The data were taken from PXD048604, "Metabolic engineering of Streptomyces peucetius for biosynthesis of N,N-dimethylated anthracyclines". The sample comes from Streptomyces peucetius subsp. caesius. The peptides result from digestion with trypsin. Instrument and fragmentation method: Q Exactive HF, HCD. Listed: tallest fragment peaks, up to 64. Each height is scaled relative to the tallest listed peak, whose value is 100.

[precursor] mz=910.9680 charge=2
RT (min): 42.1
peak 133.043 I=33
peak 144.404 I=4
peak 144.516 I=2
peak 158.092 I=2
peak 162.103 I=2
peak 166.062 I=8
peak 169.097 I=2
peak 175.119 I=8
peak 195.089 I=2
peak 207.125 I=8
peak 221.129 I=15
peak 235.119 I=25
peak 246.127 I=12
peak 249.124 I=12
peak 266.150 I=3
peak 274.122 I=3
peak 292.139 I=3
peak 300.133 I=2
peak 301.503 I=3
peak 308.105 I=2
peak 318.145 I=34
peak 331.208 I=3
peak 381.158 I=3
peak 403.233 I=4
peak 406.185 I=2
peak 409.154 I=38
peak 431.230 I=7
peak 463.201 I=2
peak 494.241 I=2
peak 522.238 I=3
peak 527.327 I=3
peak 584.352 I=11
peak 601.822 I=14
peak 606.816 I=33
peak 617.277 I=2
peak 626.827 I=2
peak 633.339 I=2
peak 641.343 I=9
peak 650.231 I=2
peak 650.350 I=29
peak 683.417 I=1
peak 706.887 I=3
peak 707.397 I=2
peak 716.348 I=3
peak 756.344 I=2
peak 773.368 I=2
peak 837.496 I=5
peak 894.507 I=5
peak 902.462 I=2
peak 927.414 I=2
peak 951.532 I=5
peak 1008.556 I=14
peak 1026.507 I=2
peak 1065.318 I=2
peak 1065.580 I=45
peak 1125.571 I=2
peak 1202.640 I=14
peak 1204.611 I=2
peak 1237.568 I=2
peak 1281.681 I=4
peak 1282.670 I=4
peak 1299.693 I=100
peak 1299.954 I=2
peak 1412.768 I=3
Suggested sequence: TFC(cam)IPHGGGGPGVGPVGVR (confidence 99%)
Molecular formula: C80H125N25O22S
Calculated mass: 1819.9152 Da
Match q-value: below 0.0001
From protein: Glycine dehydrogenase (decarboxylating) (gcvP, A0ABY6I1X6)
Taxon: Streptomyces peucetius
Measured neutral mass: 1819.921 Da
Matched peaks:
133.043,immonium C(cam)
158.092,y1-NH3
175.119,y1
195.089,HG internal
207.125,PH-CO internal
221.129,a2
235.119,PH internal
246.127,C(cam)I-CO internal
249.124,b2
274.122,C(cam)I internal
292.139,PHG internal
308.105,FC(cam) internal
331.208,y3
381.158,a3
406.185,PHGGG internal
409.154,b3
463.201,PHGGGG internal
494.241,a4
522.238,b4
527.327,y5
584.352,y6
601.822,y14^2+
650.350,y15^2+
683.417,y7
706.887,y16^2+
756.344,b6
837.496,y9
894.507,y10
902.462,precursor-NH3^2+
927.414,b9
951.532,y11
1008.556,y12
1065.580,y13
1202.640,y14
1237.568,b13
1282.670,y15-NH3
1299.693,y15
1412.768,y16